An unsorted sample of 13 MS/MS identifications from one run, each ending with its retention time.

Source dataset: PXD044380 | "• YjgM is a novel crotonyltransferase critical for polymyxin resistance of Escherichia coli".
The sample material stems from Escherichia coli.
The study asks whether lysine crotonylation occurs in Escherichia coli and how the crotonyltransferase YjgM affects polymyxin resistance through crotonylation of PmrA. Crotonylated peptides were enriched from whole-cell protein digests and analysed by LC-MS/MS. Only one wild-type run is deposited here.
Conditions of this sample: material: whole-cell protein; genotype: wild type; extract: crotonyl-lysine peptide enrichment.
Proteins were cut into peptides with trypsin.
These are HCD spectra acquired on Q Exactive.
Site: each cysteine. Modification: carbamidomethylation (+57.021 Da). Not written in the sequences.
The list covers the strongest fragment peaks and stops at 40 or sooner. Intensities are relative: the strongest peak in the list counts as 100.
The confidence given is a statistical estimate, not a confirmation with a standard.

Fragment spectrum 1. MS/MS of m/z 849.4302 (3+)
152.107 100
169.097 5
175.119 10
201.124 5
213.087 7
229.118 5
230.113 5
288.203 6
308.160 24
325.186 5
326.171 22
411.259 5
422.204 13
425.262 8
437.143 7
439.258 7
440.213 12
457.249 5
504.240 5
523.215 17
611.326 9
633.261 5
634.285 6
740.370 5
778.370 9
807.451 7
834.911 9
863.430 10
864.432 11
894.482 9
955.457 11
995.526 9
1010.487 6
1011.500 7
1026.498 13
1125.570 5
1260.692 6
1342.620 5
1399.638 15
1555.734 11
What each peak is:
- y1+, 175.12
- y2+, 288.20
- y3+, 425.26
- y5+, 611.33
- y6+, 740.37
- y8+, 955.46
- y9+, 1026.50
- y10+, 1125.57
- y12+, 1342.62
- y13+, 1399.64
- y15+, 1555.73
- y15++, 778.37
- y16++, 834.91
- b2+, 326.17
- b3+, 440.21
- b2-H2O+, 308.16
- b3-H2O+, 422.20
- b5-H2O+, 634.29
- int. DL-CO, 201.12
- int. PD, 213.09
- int. DL, 229.12
- int. PDLI, 439.26
First choice: EK[Crotonyl]NPDLIIGVGGCVASQEGEHIR (confidence 0.99)
Retention time: 34.8 min

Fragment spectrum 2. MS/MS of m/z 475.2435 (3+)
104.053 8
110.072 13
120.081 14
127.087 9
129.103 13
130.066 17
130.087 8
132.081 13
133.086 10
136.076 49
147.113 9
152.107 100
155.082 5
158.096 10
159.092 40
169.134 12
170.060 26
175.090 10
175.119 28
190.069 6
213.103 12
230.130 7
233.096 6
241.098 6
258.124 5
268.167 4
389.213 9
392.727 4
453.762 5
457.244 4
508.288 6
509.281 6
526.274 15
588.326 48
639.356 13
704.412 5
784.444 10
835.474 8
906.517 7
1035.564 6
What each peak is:
- y1+, 147.11
- y4+, 389.21
- y5+, 526.27
- y6+, 639.36
- y7+, 835.47
- y8+, 906.52
- y8++, 453.76
- y9+, 1035.56
- b2+, 258.12
- y1-H2O+, 129.10
- y1-NH3+, 130.09
- y9-H2O++, 509.28
- a2+, 230.13
- immonium M, 104.05
- immonium H, 110.07
- immonium W, 159.09
First choice: WAMEAK[Crotonyl]IHNGAK (confidence 0.99)
Retention time: 17.7 min

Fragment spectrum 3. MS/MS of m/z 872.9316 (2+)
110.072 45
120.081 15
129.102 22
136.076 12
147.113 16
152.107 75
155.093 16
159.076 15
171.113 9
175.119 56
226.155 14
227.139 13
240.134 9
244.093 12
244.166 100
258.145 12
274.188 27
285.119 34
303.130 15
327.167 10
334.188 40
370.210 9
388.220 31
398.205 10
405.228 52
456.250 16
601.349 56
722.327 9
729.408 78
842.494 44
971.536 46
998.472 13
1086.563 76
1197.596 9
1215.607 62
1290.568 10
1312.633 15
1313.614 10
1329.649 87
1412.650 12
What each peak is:
- y1+, 175.12
- y2+, 274.19
- y3+, 405.23
- y4+, 601.35
- y5+, 729.41
- y6+, 842.49
- y7+, 971.54
- y8+, 1086.56
- y9+, 1215.61
- y10+, 1329.65
- b2+, 159.08
- b4+, 303.13
- y9-H2O+, 1197.60
- y10-NH3+, 1312.63
- b4-H2O+, 285.12
- b5-H2O+, 398.21
- int. GL, 171.11
- int. SGL-H2O, 240.13
- int. NE, 244.09
- int. SGL, 258.15
First choice: ASSGLNEDEIQK[Crotonyl]MVR (confidence 0.99)
Retention time: 27.8 min

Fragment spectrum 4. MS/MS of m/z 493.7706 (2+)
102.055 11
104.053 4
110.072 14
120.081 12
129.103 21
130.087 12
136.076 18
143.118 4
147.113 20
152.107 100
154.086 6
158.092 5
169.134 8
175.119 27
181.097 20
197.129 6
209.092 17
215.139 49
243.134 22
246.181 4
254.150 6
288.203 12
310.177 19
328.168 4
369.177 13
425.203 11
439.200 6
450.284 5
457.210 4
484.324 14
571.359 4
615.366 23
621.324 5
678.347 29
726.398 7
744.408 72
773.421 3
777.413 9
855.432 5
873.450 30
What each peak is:
- y1+, 175.12
- y2+, 288.20
- y3+, 484.32
- y4+, 615.37
- y5+, 744.41
- y6+, 873.45
- b2+, 243.13
- y1-NH3+, 158.09
- y5-H2O+, 726.40
- y6-H2O+, 855.43
- a2+, 215.14
- int. MK[Crotonyl], 328.17
- int. EMK[Crotonyl]-H2O, 439.20
- int. EMK[Crotonyl], 457.21
- immonium E, 102.06
- immonium M, 104.05
First choice: LEEMK[Crotonyl]IR (confidence 0.99)
Retention time: 13.3 min

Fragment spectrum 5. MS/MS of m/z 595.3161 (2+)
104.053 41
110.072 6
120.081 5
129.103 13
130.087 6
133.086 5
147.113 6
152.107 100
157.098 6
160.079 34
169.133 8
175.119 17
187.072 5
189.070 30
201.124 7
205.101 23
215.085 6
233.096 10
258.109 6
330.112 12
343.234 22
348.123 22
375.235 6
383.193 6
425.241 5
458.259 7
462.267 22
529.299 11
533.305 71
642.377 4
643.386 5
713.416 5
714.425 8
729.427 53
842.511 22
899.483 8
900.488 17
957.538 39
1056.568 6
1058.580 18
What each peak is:
- y1+, 175.12
- y3+, 375.24
- y4+, 462.27
- y5+, 533.31
- y6+, 729.43
- y7+, 842.51
- y8+, 957.54
- y9+, 1058.58
- b2+, 233.10
- b3+, 348.12
- b2-H2O+, 215.09
- b3-H2O+, 330.11
- a2+, 205.10
- int. SL, 201.12
- int. DLK[Crotonyl], 425.24
- immonium M, 104.05
First choice: MTDLK[Crotonyl]ASSLR (confidence 0.99)
Retention time: 17.5 min

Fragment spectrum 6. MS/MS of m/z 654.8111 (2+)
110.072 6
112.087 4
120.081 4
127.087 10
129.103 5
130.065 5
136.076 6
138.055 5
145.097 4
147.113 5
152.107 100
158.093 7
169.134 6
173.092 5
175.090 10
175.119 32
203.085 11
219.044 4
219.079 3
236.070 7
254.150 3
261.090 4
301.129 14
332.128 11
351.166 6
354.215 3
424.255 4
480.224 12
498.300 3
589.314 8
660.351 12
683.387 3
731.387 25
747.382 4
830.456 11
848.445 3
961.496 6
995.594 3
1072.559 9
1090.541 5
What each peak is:
- y1+, 175.12
- y4+, 589.31
- y5+, 660.35
- y6+, 731.39
- y7+, 830.46
- y8+, 961.50
- y9+, 1090.54
- b2+, 219.08
- y1-NH3+, 158.09
- immonium R-NH3, 112.09
First choice: AM[Oxidation]EMVAASK[Crotonyl]MR (confidence 0.85) / AMEM[Oxidation]VAASK[Crotonyl]MR (confidence 0.15)
Retention time: 20.8 min

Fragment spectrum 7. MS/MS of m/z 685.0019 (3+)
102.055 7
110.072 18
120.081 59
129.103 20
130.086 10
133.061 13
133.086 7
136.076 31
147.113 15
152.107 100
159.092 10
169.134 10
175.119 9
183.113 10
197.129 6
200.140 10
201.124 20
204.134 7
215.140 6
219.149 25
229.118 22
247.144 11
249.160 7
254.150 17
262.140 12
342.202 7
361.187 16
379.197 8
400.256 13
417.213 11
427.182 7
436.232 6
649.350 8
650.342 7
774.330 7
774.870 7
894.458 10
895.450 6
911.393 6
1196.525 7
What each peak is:
- y1+, 147.11
- y2+, 262.14
- y6+, 774.33
- y7+, 911.39
- y10+, 1196.53
- y13++, 774.87
- b2+, 229.12
- b3+, 342.20
- y1-H2O+, 129.10
- y1-NH3+, 130.09
- a2+, 201.12
- int. YGK[Crotonyl], 417.21
- immonium H, 110.07
- immonium F, 120.08
- immonium Y, 136.08
First choice: LDLYGK[Crotonyl]VDGLHYFSDDK (confidence 0.99)
Retention time: 42.9 min

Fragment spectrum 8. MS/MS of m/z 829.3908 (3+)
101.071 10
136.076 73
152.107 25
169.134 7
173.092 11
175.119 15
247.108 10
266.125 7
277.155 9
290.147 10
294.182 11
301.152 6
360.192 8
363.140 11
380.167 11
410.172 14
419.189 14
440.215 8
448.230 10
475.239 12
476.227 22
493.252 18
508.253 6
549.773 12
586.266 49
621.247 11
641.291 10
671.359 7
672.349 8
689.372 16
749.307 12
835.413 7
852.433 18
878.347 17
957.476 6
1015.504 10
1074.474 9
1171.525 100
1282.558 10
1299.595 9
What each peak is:
- y1+, 175.12
- y2+, 290.15
- y3+, 419.19
- y5+, 621.25
- y6+, 749.31
- y7+, 878.35
- y8+, 1074.47
- y9+, 1171.53
- y9++, 586.27
- y10+, 1299.60
- b2+, 266.13
- b3+, 380.17
- b4+, 493.25
- b6+, 689.37
- b7+, 852.43
- b8+, 1015.50
- b8++, 508.25
- y10-NH3+, 1282.56
- y10-H2O++, 641.29
- b3-NH3+, 363.14
- b4-H2O+, 475.24
- b4-NH3+, 476.23
- b6-H2O+, 671.36
- b6-NH3+, 672.35
- b7-NH3+, 835.41
- b9-H2O++, 549.77
- a1+, 101.07
- int. TA, 173.09
- int. PK[Crotonyl], 294.18
- int. TAQ, 301.15
- int. PVY, 360.19
- immonium Y, 136.08
First choice: QHNIPVYYTAQPK[Crotonyl]EQSDEDR (confidence 0.99)
Retention time: 17.8 min

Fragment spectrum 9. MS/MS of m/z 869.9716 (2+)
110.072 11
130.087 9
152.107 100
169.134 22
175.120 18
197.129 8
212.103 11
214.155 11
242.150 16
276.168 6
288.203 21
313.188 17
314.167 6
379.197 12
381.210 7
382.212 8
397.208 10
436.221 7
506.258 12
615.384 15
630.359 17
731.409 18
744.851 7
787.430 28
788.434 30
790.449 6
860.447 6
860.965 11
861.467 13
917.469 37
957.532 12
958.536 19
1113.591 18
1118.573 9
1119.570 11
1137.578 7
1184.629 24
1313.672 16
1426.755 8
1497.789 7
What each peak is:
- y1+, 175.12
- y2+, 276.17
- y6+, 630.36
- y7+, 731.41
- y8+, 860.45
- y9+, 917.47
- y10+, 1113.59
- y11+, 1184.63
- y12+, 1313.67
- y13+, 1426.76
- y14+, 1497.79
- b2+, 242.15
- b3+, 313.19
- a2+, 214.16
- prec-H2O++, 860.97
- int. EAK[Crotonyl]-H2O, 379.20
- int. EAK[Crotonyl], 397.21
- prec-H2O++ isotope, 861.47
First choice: QLALEAK[Crotonyl]GETPSAVTR (confidence 0.98)
Retention time: 23.9 min

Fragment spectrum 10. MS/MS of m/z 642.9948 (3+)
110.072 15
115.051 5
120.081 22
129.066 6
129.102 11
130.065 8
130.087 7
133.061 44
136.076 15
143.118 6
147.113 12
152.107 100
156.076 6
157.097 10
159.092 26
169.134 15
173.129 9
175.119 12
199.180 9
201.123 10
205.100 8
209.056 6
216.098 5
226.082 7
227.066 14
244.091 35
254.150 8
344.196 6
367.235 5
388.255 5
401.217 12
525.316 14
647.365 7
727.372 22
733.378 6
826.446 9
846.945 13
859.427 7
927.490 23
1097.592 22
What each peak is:
- y1+, 147.11
- y4+, 388.26
- y5+, 525.32
- y7+, 727.37
- y8+, 826.45
- y9+, 927.49
- y11+, 1097.59
- y12++, 647.37
- b2+, 244.09
- y1-H2O+, 129.10
- y1-NH3+, 130.09
- b2-H2O+, 226.08
- b2-NH3+, 227.07
- a2+, 216.10
- int. GA, 129.07
- int. TV-CO, 173.13
- int. TV, 201.12
- int. K[Crotonyl]G, 254.15
- int. FK[Crotonyl], 344.20
- int. K[Crotonyl]GI, 367.24
- int. GFK[Crotonyl], 401.22
- immonium H, 110.07
- immonium F, 120.08
- immonium W, 159.09
First choice: DQWGFK[Crotonyl]GITVSDHGAIK (confidence 0.99)
Retention time: 35.2 min

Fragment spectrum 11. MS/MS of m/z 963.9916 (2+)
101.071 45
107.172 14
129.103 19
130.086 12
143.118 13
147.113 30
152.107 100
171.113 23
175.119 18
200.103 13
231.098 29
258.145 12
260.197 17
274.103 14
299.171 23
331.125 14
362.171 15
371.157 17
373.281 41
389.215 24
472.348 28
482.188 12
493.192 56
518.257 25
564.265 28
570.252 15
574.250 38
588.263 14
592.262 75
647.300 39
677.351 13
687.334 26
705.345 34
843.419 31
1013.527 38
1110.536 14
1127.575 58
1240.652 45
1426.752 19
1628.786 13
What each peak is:
- y1+, 147.11
- y3+, 389.22
- y4+, 518.26
- y5+, 647.30
- y6+, 843.42
- y8+, 1013.53
- y9+, 1127.58
- y10+, 1240.65
- y12+, 1426.75
- b2+, 171.11
- b3+, 299.17
- b6+, 588.26
- b7+, 687.33
- y1-H2O+, 129.10
- y1-NH3+, 130.09
- y2-NH3+, 258.15
- y9-NH3+, 1110.54
- b6-H2O+, 570.25
- a2+, 143.12
- int. AQ, 200.10
- int. QSD, 331.13
- immonium Q, 101.07
First choice: VAQSDSVINGLK[Crotonyl]EENQK (confidence 0.99)
Retention time: 23.6 min

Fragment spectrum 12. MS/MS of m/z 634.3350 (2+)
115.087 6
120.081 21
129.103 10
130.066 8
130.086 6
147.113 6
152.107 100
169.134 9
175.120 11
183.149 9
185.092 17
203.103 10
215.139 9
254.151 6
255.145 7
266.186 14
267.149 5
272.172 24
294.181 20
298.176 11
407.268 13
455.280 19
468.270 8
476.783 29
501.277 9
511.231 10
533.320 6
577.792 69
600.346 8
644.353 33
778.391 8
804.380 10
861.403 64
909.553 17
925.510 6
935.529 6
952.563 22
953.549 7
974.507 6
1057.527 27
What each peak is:
- y1+, 175.12
- y2+, 272.17
- y5+, 644.35
- y6+, 804.38
- y7+, 861.40
- y8+, 1057.53
- y9++, 577.79
- b3+, 407.27
- y2-NH3+, 255.15
- a2+, 183.15
- int. K[Crotonyl]G, 254.15
- int. PK[Crotonyl]-CO, 266.19
- int. PK[Crotonyl], 294.18
- int. PK[Crotonyl]GC, 511.23
- immonium F, 120.08
First choice: LPK[Crotonyl]GCPFQPR (confidence 0.99)
Retention time: 18.1 min

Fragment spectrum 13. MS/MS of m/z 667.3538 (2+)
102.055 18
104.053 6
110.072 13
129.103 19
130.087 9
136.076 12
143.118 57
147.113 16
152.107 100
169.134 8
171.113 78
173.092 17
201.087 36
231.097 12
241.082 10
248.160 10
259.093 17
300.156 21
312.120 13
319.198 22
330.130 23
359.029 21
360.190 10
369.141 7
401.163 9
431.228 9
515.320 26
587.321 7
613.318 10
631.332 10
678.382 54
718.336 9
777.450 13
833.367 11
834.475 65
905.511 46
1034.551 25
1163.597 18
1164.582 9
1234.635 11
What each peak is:
- y1+, 147.11
- y2+, 248.16
- y3+, 319.20
- y4+, 515.32
- y5+, 678.38
- y6+, 777.45
- y7+, 834.48
- y8+, 905.51
- y9+, 1034.55
- y10+, 1163.60
- y11+, 1234.64
- b2+, 171.11
- b3+, 300.16
- y1-H2O+, 129.10
- y1-NH3+, 130.09
- a2+, 143.12
- int. AT, 173.09
- int. AE, 201.09
- int. EE-CO, 231.10
- int. EE-H2O, 241.08
- int. EE, 259.09
- int. AEE-H2O, 312.12
- int. AEE, 330.13
- int. YK[Crotonyl], 360.19
- int. YK[Crotonyl]A, 431.23
- immonium E, 102.06
- immonium Y, 136.08
First choice: VAEEAGVYK[Crotonyl]ATK (confidence 0.99)
Retention time: 10.2 min